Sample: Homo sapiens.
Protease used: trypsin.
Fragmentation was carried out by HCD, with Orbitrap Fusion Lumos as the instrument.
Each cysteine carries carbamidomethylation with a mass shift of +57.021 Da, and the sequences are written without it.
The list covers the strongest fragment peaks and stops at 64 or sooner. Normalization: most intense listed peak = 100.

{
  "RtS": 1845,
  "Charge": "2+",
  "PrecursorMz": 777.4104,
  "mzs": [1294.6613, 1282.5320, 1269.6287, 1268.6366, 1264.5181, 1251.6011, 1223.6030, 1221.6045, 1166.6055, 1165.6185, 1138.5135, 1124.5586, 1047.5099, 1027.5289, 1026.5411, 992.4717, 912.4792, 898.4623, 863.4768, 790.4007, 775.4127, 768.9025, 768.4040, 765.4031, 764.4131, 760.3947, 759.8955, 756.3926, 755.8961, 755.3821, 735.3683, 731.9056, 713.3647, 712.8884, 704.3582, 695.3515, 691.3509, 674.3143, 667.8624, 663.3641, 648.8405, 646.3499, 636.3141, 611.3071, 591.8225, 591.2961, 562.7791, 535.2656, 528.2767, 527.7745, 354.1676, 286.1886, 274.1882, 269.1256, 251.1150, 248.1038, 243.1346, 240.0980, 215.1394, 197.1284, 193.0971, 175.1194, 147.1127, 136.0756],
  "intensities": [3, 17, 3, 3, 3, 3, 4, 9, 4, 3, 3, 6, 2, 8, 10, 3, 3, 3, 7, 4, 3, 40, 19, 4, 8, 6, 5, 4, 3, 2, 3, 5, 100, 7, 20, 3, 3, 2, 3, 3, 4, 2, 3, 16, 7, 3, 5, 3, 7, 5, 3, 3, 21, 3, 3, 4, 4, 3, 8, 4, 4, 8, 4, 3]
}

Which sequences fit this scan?
ELERYVTSCLRK
Confidence: high, 99%

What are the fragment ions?
y(1)	147.1127
y(5)	663.3641
y(6)	764.4131
y(7)	863.4768
y(8)	1026.5411
y(9) 2+	591.8225
y(11) 2+	712.8884
b(2)	243.1346
b(4)	528.2767
b(5)	691.3509
b(6)	790.4007
b(9)	1138.5135
b(10)	1251.6011
b(11) 2+	704.3582
y(2)-NH3	286.1886
y(9)-NH3	1165.6185
y(10)-NH3	1294.6613
b(3)-H2O	354.1676
b(5)-NH3	674.3143
b(11)-H2O 2+	695.3515
a(2)	215.1394
a(10)	1223.6030
prec-H2O 2+	768.4040
prec-NH3 2+	768.9025
immonium Y	136.0756

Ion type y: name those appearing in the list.
y1, y5, y6, y7, y8, y9 and y11.

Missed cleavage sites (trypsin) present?
The count is 2, after R4 and R11.